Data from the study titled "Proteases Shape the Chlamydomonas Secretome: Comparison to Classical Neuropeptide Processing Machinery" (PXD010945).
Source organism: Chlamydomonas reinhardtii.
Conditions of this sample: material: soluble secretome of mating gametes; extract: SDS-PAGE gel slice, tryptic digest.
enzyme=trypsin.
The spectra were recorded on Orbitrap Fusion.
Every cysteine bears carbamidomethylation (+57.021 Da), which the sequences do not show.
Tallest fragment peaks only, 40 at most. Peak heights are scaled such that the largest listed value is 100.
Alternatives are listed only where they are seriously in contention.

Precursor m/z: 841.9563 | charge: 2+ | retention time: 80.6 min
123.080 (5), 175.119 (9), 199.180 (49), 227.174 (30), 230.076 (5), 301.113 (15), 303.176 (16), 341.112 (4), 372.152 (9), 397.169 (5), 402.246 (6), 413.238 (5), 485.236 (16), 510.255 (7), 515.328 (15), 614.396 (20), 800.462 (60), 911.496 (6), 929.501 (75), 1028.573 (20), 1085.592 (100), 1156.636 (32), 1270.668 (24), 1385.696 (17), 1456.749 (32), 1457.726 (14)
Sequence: LIADNAGVEGEVIVQR [0.99]
Formula: C72H123N21O25 | Theoretical neutral mass: 1681.8999 Da | Precursor mass error: -1.1 ppm | Bond coverage: 13 of 15 | Neutral mass: 1681.898 Da | Residues the ladder does not order: G10-E11
Annotation: y1 (175.12), a2 (199.18), b2 (227.17), internal DN (230.08), internal ADN (301.11), y2 (303.18), internal ADNA (372.15), y3 (402.25), b4 (413.24), b5-NH3 (510.26), y4 (515.33), y5 (614.40), y7 (800.46), y8-H2O (911.50), y8 (929.50), y9 (1028.57), y10 (1085.59), y11 (1156.64), y12 (1270.67), y13 (1385.70), y14 (1456.75)